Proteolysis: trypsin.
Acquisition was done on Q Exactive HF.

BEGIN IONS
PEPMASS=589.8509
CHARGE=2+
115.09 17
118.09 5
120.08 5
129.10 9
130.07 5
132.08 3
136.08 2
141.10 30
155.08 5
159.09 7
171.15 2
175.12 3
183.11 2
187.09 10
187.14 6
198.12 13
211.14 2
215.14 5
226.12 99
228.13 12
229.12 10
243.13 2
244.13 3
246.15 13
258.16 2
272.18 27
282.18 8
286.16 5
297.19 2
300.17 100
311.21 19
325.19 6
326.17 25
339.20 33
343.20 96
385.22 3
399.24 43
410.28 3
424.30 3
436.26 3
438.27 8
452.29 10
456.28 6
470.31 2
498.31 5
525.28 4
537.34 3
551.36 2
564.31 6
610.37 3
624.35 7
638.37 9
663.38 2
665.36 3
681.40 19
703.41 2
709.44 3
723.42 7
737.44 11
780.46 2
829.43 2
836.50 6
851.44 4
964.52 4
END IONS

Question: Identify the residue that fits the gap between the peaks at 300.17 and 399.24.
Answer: The gap comes to 99.07. The residue that fits is valine (V), residue mass 99.07.

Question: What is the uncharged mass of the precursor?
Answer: Neutral mass = 2 × (m/z − 1.00728) = 1177.687 Da.

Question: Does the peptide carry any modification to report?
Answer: No, there is none to report.

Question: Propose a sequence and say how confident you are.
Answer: LWVVPGALPQV
Confidence: 99%

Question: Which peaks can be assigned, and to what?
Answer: 118.09 [y1+]; 155.08 [internal PG]; 159.09 [immonium W]; 198.12 [internal PQ-CO]; 211.14 [internal LP]; 226.12 [internal PQ]; 228.13 [y2-H2O+]; 229.12 [y2-NH3+]; 246.15 [y2+]; 258.16 [internal WV-CO]; 272.18 [a2+]; 282.18 [internal ALP]; 286.16 [internal WV]; 300.17 [b2+]; 325.19 [y3-H2O+]; 326.17 [y3-NH3+]; 339.20 [internal LPQ]; 343.20 [y3+]; 385.22 [internal WVV]; 399.24 [b3+]; 436.26 [internal PGALP]; 438.27 [y4-H2O+]; 456.28 [y4+]; 470.31 [a4+]; 498.31 [b4+]; 564.31 [internal PGALPQ]; 681.40 [y7+]; 723.42 [b7+]; 780.46 [y8+]; 836.50 [b8+]